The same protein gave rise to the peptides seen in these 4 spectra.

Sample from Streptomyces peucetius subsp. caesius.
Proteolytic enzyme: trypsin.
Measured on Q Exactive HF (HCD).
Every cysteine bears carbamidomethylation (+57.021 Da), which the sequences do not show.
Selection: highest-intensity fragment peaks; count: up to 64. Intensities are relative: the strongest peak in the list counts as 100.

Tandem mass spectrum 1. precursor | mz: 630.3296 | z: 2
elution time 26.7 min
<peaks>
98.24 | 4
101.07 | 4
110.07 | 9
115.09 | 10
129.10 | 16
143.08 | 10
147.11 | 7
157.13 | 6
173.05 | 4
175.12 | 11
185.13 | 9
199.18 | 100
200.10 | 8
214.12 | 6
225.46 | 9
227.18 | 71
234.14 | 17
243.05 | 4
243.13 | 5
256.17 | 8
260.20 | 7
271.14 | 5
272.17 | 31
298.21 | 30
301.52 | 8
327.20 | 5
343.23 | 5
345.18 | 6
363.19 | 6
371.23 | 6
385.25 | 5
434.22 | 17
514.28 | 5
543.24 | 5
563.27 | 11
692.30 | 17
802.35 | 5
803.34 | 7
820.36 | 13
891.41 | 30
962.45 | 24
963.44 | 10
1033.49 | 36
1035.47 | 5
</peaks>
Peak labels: [(147.11, "y_1 +K"), (234.14, "y_2 +S"), (363.19, "y_3 +E"), (434.22, "y_4 +A"), (563.27, "y_5 +E"), (692.30, "y_6 +E"), (820.36, "y_7 +Q"), (891.41, "y_8 +A"), (962.45, "y_9 +A"), (1033.49, "y_10 +A"), (227.18, "b_2 +LL"), (298.21, "b_3 +A"), (129.10, "y_1-H2O"), (345.18, "y_3-H2O"), (802.35, "y_7-H2O"), (803.34, "y_7-NH3"), (199.18, "a_2"), (115.09, "internal AA-CO"), (143.08, "internal AA"), (157.13, "internal LA-CO"), (185.13, "internal LA"), (200.10, "internal AQ"), (214.12, "internal AAA"), (256.17, "internal LAA"), (327.20, "internal LAAA"), (101.07, "imm Q")]
Interpretation: LLAAAQEEAESK - 0.99

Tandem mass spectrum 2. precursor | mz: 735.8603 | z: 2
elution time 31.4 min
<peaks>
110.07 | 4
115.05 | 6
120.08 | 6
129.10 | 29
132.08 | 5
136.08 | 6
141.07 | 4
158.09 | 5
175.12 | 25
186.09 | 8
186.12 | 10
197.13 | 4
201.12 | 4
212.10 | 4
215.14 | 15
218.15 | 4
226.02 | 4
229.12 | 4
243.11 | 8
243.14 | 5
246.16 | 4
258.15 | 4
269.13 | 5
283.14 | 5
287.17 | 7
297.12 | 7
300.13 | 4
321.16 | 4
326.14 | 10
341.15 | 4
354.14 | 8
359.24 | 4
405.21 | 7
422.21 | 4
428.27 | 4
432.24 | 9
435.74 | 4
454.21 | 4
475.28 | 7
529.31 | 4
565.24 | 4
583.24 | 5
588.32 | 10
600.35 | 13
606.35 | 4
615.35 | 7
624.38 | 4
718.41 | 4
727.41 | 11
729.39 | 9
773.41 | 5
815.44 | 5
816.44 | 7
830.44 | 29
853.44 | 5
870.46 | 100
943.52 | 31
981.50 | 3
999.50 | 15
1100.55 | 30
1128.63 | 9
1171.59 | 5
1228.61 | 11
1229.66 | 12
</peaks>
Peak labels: [(175.12, "y_1 +R"), (246.16, "y_2 +A"), (432.24, "y_3 +W"), (588.32, "y_5 +GV"), (773.41, "y_7 +GQ"), (870.46, "y_8 +P"), (435.74, "y_8++"), (999.50, "y_9 +E"), (1100.55, "y_10 +T"), (1171.59, "y_11 +A"), (1228.61, "y_12 +G"), (115.05, "b_2 +GG"), (243.11, "b_3 +Q"), (300.13, "b_4 +G"), (158.09, "y_1-NH3"), (853.44, "y_8-NH3"), (981.50, "y_9-H2O"), (354.14, "b_5-NH3"), (454.21, "b_6-H2O"), (583.24, "b_7-H2O"), (186.09, "internal GQ"), (283.14, "internal PGQ")]
Interpretation: GGQGATEPGQGVWAR - 0.99
Apparently also in the isolation window: ELTGKLTEATGPVR (2+), giving b_2 243.14, y_4 428.27, y_6 600.35, y_7 729.39, y_8 830.44, y_9 943.52

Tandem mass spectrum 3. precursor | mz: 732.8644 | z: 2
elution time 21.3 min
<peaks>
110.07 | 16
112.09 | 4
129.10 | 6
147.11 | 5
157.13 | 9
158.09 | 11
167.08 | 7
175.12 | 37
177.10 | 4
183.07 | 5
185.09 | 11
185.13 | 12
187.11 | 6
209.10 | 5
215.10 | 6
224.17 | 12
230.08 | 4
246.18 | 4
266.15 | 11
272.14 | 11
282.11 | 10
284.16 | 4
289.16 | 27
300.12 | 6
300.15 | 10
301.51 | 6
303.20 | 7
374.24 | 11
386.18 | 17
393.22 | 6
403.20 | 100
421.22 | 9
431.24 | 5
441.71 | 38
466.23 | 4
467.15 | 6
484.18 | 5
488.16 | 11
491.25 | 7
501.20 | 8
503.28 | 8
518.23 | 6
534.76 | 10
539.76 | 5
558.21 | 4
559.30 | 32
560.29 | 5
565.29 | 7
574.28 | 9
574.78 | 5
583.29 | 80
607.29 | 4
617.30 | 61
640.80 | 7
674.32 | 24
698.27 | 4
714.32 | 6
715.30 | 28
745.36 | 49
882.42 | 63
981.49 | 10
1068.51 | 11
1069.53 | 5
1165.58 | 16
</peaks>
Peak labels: [(175.12, "y_1 +R"), (431.24, "y_4 +ANA"), (559.30, "y_5 +Q"), (674.32, "y_6 +D"), (745.36, "y_7 +A"), (882.42, "y_8 +H"), (441.71, "y_8++"), (981.49, "y_9 +V"), (491.25, "y_9++"), (1068.51, "y_10 +S"), (534.76, "y_10++"), (1165.58, "y_11 +P"), (583.29, "y_11++"), (640.80, "y_12++ +D"), (185.13, "b_2 +LA"), (300.15, "b_3 +D"), (158.09, "y_1-NH3"), (574.28, "y_11-H2O++"), (574.78, "y_11-NH3++"), (466.23, "b_5-H2O"), (565.29, "b_6-H2O"), (157.13, "a_2"), (167.08, "internal PS-H2O"), (185.09, "internal PS"), (187.11, "internal SV"), (209.10, "internal HA"), (266.15, "internal PSV-H2O"), (282.11, "internal DPS-H2O"), (284.16, "internal PSV"), (300.12, "internal DPS"), (421.22, "internal PSVH"), (607.29, "internal PSVHAD"), (110.07, "imm H"), (112.09, "imm R-NH3")]
Interpretation: LADPSVHADQANAR - 0.95

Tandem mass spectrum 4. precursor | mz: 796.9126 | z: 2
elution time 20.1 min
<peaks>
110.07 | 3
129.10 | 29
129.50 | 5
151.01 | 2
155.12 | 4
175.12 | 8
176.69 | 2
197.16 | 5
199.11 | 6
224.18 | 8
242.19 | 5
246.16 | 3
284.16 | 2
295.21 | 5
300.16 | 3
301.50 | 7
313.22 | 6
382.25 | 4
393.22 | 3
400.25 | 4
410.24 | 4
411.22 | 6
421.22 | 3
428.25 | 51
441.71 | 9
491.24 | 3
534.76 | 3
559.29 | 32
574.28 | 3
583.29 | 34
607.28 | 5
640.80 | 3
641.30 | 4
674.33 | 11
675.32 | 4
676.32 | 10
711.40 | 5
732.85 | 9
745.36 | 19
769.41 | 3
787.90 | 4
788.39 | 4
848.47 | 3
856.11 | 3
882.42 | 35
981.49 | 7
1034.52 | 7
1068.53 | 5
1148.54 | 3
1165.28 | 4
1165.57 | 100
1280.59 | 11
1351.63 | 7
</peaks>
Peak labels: [(175.12, "y_1 +R"), (246.16, "y_2 +A"), (559.29, "y_5 +QAN"), (674.33, "y_6 +D"), (745.36, "y_7 +A"), (882.42, "y_8 +H"), (441.71, "y_8++"), (981.49, "y_9 +V"), (491.24, "y_9++"), (534.76, "y_10++ +S"), (1165.57, "y_11 +P"), (583.29, "y_11++"), (1280.59, "y_12 +D"), (640.80, "y_12++"), (1351.63, "y_13 +A"), (676.32, "y_13++"), (242.19, "b_2 +KL"), (313.22, "b_3 +A"), (428.25, "b_4 +D"), (711.40, "b_7 +PSV"), (1034.52, "b_10 +HAD"), (1148.54, "y_11-NH3"), (574.28, "y_11-H2O++"), (224.18, "b_2-H2O"), (295.21, "b_3-H2O"), (410.24, "b_4-H2O"), (411.22, "b_4-NH3"), (400.25, "a_4"), (787.90, "precursor-H2O++"), (788.39, "precursor-NH3++"), (284.16, "internal PSV"), (300.16, "internal LAD"), (421.22, "internal PSVH"), (607.28, "internal PSVHAD"), (110.07, "imm H"), (641.30, "y_12++ isotope")]
Interpretation: KLADPSVHADQANAR - 0.99

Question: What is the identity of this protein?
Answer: Peptide chain release factor 1 (prfA, A0ABY6ICG0).

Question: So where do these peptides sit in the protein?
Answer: KLADPSVHADQANAR (18-32), LADPSVHADQANAR (19-32), GGQGATEPGQGVWAR (163-177), LLAAAQEEAESK (280-291).

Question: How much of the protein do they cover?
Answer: They cover 12% of the protein, 42 of its 359 residues.